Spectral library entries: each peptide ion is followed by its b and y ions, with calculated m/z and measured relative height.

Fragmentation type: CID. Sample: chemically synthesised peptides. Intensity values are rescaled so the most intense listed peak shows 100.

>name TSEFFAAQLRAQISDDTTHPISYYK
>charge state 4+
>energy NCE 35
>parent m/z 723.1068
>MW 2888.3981
m/z         intensidade atribuição
237.123     0.5         y3(2+)
303.161     0.7         y7(3+)
310.176     2.1         y2
318.130     15.3        b3
336.843     0.6         y8(3+)
337.181     0.6         y5(2+)
447.210     10.3        y11(3+)
454.237     6.4         y7(2+)
465.198     20.9        b4
473.239     2.7         y3
476.221     1.0         y12(3+)
504.761     4.0         y8(2+)
513.916     2.1         y13(3+)
555.285     12.8        y9(2+)
556.602     2.5         y14(3+)
560.271     6.4         y4
576.296     22.5        b10(2+)
580.281     1.3         y15(3+)
612.266     28.3        b5
632.315     85.6        y16(3+)
670.009     100.0       y17(3+)
670.312     100.0       y11(2+)
673.356     10.1        y5
675.844     15.4        b12(2+)
683.304     17.2        b6
707.340     10.2        b19(3+)
713.828     44.4        y12(2+)
732.386     3.0         b13(2+)
739.691     2.7         b20(3+)
754.341     19.8        b7
770.370     51.2        y13(2+)
770.408     51.2        y6
775.902     2.3         b14(2+)
777.385     1.7         b21(3+)
833.415     3.5         b15(2+)
834.399     13.1        y14(2+)
860.750     6.8         b23(3+)
869.918     55.4        y15(2+)
882.399     16.7        b8
890.929     4.5         b16(2+)
907.467     17.6        y7
915.105     4.2         b24(3+)
941.453     1.7         b17(2+)
947.968     2.8         y16(2+)
991.976     1.6         b18(2+)
995.483     11.7        b9
1004.510    5.4         y17(2+)
1008.515    3.5         y8
1060.506    0.7         b19(2+)
1068.540    2.6         y18(2+)
1109.032    0.2         b20(2+)
1109.563    0.8         y9
1139.577    2.5         y20(2+)
1151.584    0.8         b10
1165.574    3.5         b21(2+)
1213.111    0.8         y21(2+)
1224.589    2.1         y10
1339.616    0.7         y11
1350.680    0.8         b12
1351.167    0.8         y23(2+)
1394.682    0.4         y24(2+)
1426.649    1.5         y12
1463.764    1.0         b13
//

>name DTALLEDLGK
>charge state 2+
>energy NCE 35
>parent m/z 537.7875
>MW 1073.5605
m/z         intensidade atribuição
204.134     9.1         y2
217.082     10.7        b2
288.119     23.8        b3
317.218     4.0         y3
337.690     0.2         y6(2+)
394.232     1.2         y7(2+)
401.203     48.0        b4
429.750     6.4         y8(2+)
432.245     14.9        y4
480.274     1.1         y9(2+)
514.287     39.6        b5
561.288     63.0        y5
643.330     12.5        b6
674.372     100.0       y6
758.357     3.4         b7
787.456     41.6        y7
858.493     39.4        y8
871.441     14.5        b8
928.462     4.0         b9
959.541     0.1         y9
//

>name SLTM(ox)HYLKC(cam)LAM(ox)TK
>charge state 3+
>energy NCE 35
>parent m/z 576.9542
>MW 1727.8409
m/z         intensidade atribuição
198.102     0.2         y3(2+)
201.123     5.6         b2
233.620     0.1         y4(2+)
248.160     1.2         y2
290.162     0.4         y5(2+)
302.171     1.5         b3
370.177     4.7         y6(2+)
375.168     0.3         b6(2+)
395.196     2.4         y3
434.225     9.7         y7(2+)
449.206     1.4         b4
466.233     10.1        y4
490.767     5.3         y8(2+)
495.758     2.3         b8(2+)
572.299     0.7         y9(2+)
579.317     0.3         y5
586.265     1.2         b5
632.315     5.4         b10(2+)
640.828     12.9        y10(2+)
667.833     1.6         b11(2+)
714.346     14.4        y11(2+)
739.348     16.0        y6
741.351     3.0         b12(2+)
749.329     3.6         b6
764.870     100.0       y12(2+)
791.875     2.5         b13(2+)
821.412     1.9         y13(2+)
862.413     11.1        b7
867.443     2.1         y7
980.527     1.0         y8
990.508     2.7         b8
1143.590    0.3         y9
1263.622    0.1         b10
1280.649    0.3         y10
//

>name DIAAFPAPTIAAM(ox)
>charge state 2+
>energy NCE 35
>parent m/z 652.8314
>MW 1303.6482
m/z         intensidade atribuição
229.118     7.0         b2
237.090     4.8         y2
300.155     9.1         b3
308.127     5.6         y3
371.193     19.8        b4
421.212     5.5         y4
518.261     95.1        b5
522.259     10.6        y5
615.314     28.5        b6
619.312     32.9        y6
686.351     20.6        b7
690.349     9.8         y7
783.404     6.8         b8
787.402     100.0       y8
884.451     6.8         b9
934.470     30.4        y9
997.535     9.5         b10
1005.507    8.6         y10
1068.572    8.6         b11
1076.544    3.1         y11
1139.609    13.2        b12
1189.629    0.3         y12
//

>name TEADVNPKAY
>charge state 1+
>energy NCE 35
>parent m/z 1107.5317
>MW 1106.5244
m/z         intensidade atribuição
381.213     7.8         y3
417.162     2.3         b4
478.266     69.4        y4
516.230     5.5         b5
592.309     20.1        y5
630.273     14.8        b6
691.377     32.7        y6
727.326     3.6         b7
806.404     6.6         y7
855.421     10.3        b8
877.441     27.0        y8
926.458     100.0       b9
1006.484    0.8         y9
//

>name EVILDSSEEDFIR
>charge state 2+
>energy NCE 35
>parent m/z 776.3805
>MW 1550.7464
m/z         intensidade atribuição
229.118     6.5         b2
288.203     7.5         y2
342.202     29.5        b3
435.271     12.7        y3
448.211     0.3         y7(2+)
455.286     10.2        b4
491.727     0.3         y8(2+)
549.241     0.9         y9(2+)
550.298     20.6        y4
570.313     10.9        b5
605.783     9.0         y10(2+)
657.345     8.1         b6
662.325     57.4        y11(2+)
679.341     23.7        y5
711.859     1.2         y12(2+)
744.377     8.7         b7
808.384     26.2        y6
873.420     5.7         b8
895.416     38.2        y7
982.448     65.5        y8
1002.463    8.8         b9
1097.475    100.0       y9
1117.490    7.7         b10
1210.559    54.5        y10
1264.558    6.8         b11
1323.643    15.9        y11
1377.642    12.6        b12
1422.711    0.2         y12
//

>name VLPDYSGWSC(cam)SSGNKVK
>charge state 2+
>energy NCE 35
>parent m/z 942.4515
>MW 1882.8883
m/z         intensidade atribuição
310.213     0.1         b3
374.276     0.5         y3
425.239     0.1         b4
440.221     0.2         y8(2+)
488.319     0.3         y4
545.341     0.8         y5
588.303     0.4         b5
605.288     0.6         y11(2+)
632.373     1.4         y6
648.804     0.9         y12(2+)
675.335     0.6         b6
719.405     1.4         y7
730.335     16.3        y13(2+)
732.356     0.5         b7
787.849     1.1         y14(2+)
819.865     1.1         b15(2+)
836.375     100.0       y15(2+)
869.399     1.7         b16(2+)
879.435     4.4         y8
892.917     5.2         y16(2+)
918.436     2.4         b8
966.467     6.9         y9
1005.468    0.5         b9
1152.547    2.9         y10
1165.498    0.4         b10
1209.568    5.9         y11
1252.530    0.4         b11
1296.600    6.2         y12
1339.562    0.5         b12
1396.584    0.3         b13
1459.663    2.1         y13
1510.627    0.2         b14
1574.690    0.7         y14
1638.722    0.6         b15
1671.743    5.5         y15
1737.790    1.6         b16
//

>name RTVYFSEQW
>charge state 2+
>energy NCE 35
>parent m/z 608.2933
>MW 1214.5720
m/z         intensidade atribuição
205.097     26.3        y1
258.156     3.7         b2
333.156     17.9        y2
334.182     2.0         b5(2+)
357.224     17.7        b3
377.698     0.5         b6(2+)
442.219     4.0         b7(2+)
462.198     4.3         y3
506.248     17.1        b8(2+)
520.288     30.7        b4
549.230     28.7        y4
667.356     60.5        b5
696.299     17.0        y5
754.388     17.6        b6
859.362     12.9        y6
883.431     44.9        b7
958.430     1.3         y7
1011.489    100.0       b8
1059.478    0.1         y8
//